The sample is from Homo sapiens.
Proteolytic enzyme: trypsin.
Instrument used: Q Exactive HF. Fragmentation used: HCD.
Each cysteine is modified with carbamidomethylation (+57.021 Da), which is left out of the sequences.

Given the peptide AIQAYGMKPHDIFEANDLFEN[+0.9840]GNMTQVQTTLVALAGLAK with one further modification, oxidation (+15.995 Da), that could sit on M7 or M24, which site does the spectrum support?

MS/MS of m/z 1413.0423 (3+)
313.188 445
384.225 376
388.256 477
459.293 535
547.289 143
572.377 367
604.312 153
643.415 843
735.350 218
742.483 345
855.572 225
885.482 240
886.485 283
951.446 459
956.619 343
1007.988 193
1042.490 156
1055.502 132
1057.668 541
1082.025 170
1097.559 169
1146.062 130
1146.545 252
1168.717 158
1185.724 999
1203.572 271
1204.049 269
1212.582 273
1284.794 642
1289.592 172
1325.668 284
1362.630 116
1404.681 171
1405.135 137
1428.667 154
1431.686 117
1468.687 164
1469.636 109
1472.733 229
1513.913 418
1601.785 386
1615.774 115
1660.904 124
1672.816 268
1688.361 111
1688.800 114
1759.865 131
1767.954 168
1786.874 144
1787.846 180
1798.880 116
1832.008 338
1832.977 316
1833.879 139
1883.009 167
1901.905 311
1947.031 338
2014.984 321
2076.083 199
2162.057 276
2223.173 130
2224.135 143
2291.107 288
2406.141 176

The modification resides on M24; written in full, AIQAYGMKPHDIFEANDLFEN[+0.9840]GNM[+15.9949]TQVQTTLVALAGLAK. The ions b17²⁺ at 951.446, b14 at 1601.785 and y19 at 1947.031 fit M24 and not M7.

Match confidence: fairly high
Peaks accounted for: [(313.188, "b3"), (384.225, "b4"), (388.256, "y4"), (459.293, "y5"), (547.289, "b5"), (572.377, "y6"), (604.312, "b6"), (643.415, "y7"), (735.350, "b7"), (742.483, "y8"), (855.572, "y9"), (951.446, "b17²⁺"), (956.619, "y10"), (1007.988, "b18²⁺"), (1057.668, "y11"), (1097.559, "b10"), (1146.062, "b20²⁺"), (1168.717, "y12-NH3"), (1185.724, "y12"), (1203.572, "b21²⁺"), (1212.582, "b11"), (1284.794, "y13"), (1325.668, "b12"), (1362.630, "b24²⁺"), (1472.733, "b13"), (1513.913, "y15"), (1601.785, "b14"), (1660.904, "y16"), (1672.816, "b15"), (1786.874, "b16"), (1832.008, "y18"), (1901.905, "b17"), (1947.031, "y19"), (2014.984, "b18"), (2076.083, "y20"), (2162.057, "b19"), (2223.173, "y21"), (2291.107, "b20"), (2406.141, "b21")]